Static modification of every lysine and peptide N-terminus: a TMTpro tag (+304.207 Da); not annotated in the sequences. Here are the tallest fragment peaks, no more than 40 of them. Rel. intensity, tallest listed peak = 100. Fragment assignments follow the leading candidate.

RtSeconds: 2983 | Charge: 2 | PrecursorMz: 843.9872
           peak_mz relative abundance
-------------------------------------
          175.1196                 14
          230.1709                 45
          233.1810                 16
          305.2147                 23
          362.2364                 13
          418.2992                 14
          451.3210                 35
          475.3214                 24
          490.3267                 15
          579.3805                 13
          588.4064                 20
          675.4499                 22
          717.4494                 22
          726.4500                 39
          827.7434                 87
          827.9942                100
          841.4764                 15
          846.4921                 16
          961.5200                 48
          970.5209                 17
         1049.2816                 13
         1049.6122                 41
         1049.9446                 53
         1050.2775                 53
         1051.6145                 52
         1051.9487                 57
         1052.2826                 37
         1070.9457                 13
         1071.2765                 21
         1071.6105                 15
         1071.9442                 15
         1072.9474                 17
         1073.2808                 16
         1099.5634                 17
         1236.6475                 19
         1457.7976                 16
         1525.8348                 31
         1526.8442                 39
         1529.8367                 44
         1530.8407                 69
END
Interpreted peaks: y1 +K = 451.32, y2 +Q = 579.38, y3 +F = 726.45, y4 +D = 841.48, y5 +E = 970.52, y6 +E = 1099.56, b1 +G = 362.24, b2 +L = 475.32, b3 +L = 588.41, b4 +E = 717.45, b5 +E = 846.49, b6 +D = 961.52, b8 +FQ = 1236.65, cleaved tag = 305.21
First choice: GLLEEDFQK, 0.99
Explained intensity: 26%
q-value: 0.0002
Measured neutral mass: 1685.960 Da
Stretches of unproven order: none

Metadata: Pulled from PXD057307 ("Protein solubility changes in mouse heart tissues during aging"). Sample from Mus musculus. Tissue fractions run on short SDS gels, in-gel trypsin digestion, 18-plex TMT labeling, pooled, basic pH reverse phase fractionation, nano C18 90 min gradient, Q Exactive HF data-dependent acquisition with HCD. Conditions of this sample: material: heart tissue; fraction: 31. The protein sample was treated with trypsin for digestion. The mass spectrometer used was Q Exactive HF, with HCD as the fragmentation method.